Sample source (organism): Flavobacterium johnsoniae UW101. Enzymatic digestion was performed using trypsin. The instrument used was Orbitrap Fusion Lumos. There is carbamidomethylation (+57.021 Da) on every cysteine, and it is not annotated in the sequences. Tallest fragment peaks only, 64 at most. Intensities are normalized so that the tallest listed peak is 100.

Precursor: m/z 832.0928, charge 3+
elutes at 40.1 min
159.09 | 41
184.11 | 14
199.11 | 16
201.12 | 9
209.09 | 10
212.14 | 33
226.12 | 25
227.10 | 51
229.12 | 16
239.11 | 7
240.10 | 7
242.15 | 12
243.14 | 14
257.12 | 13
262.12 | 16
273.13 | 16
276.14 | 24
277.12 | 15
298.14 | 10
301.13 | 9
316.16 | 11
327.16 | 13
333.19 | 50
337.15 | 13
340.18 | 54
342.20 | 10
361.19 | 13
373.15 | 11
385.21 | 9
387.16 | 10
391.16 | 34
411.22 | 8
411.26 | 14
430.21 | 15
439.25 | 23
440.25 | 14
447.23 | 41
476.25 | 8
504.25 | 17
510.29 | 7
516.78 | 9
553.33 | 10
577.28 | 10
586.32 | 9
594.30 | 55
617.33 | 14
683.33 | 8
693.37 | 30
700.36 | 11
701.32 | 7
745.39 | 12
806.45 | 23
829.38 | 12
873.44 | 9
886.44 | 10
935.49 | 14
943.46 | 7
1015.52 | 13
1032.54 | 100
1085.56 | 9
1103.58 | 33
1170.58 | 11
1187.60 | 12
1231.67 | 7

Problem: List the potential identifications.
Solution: M[+15.9949]KDLLQQFENKAPEIVFNWK
Certainty: high, 99%
Next best: none close

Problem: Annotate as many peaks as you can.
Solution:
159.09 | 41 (imm(W))
184.11 | 14 (unassigned)
199.11 | 16 (internal PE-28)
201.12 | 9 (internal DL-28)
209.09 | 10 (internal PE-18)
212.14 | 33 (b2-64)
226.12 | 25 (unassigned)
227.10 | 51 (internal PE)
229.12 | 16 (internal DL)
239.11 | 7 (unassigned)
240.10 | 7 (unassigned)
242.15 | 12 (internal LQ)
243.14 | 14 (internal NK)
257.12 | 13 (internal QQ)
262.12 | 16 (internal FN)
273.13 | 16 (internal NW-28)
276.14 | 24 (b2)
277.12 | 15 (internal FE)
298.14 | 10 (internal APE)
301.13 | 9 (internal NW)
316.16 | 11 (y2-17)
327.16 | 13 (b3-64)
333.19 | 50 (y2)
337.15 | 13 (unassigned)
340.18 | 54 (internal PEI)
342.20 | 10 (internal DLL)
361.19 | 13 (internal VFN)
373.15 | 11 (b3-18)
385.21 | 9 (unassigned)
387.16 | 10 (unassigned)
391.16 | 34 (b3)
411.22 | 8 (internal APEI)
411.26 | 14 (unassigned)
430.21 | 15 (y3-17)
439.25 | 23 (internal PEIV)
440.25 | 14 (b4-64)
447.23 | 41 (y3)
476.25 | 8 (a4)
504.25 | 17 (b4)
510.29 | 7 (unassigned)
516.78 | 9 (y8^2)
553.33 | 10 (b5-64)
577.28 | 10 (y4-17)
586.32 | 9 (internal PEIVF)
594.30 | 55 (y4)
617.33 | 14 (b5)
683.33 | 8 (unassigned)
693.37 | 30 (y5)
700.36 | 11 (internal PEIVFN)
701.32 | 7 (unassigned)
745.39 | 12 (b6)
806.45 | 23 (y6)
829.38 | 12 (unassigned)
873.44 | 9 (b7)
886.44 | 10 (unassigned)
935.49 | 14 (y7)
943.46 | 7 (unassigned)
1015.52 | 13 (y8-17)
1032.54 | 100 (y8)
1085.56 | 9 (y9-18)
1103.58 | 33 (y9)
1170.58 | 11 (unassigned)
1187.60 | 12 (unassigned)
1231.67 | 7 (y10)

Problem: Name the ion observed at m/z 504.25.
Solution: The peak at m/z 504.25 is b4: the first 4 residues (MKDL), charge 1+.

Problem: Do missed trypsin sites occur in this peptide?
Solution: Uncut after K2 and K11; total 2.

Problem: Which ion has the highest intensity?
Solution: The annotation at m/z 1032.54 is y8, which stands for the last 8 residues (PEIVFNWK), charge 1+.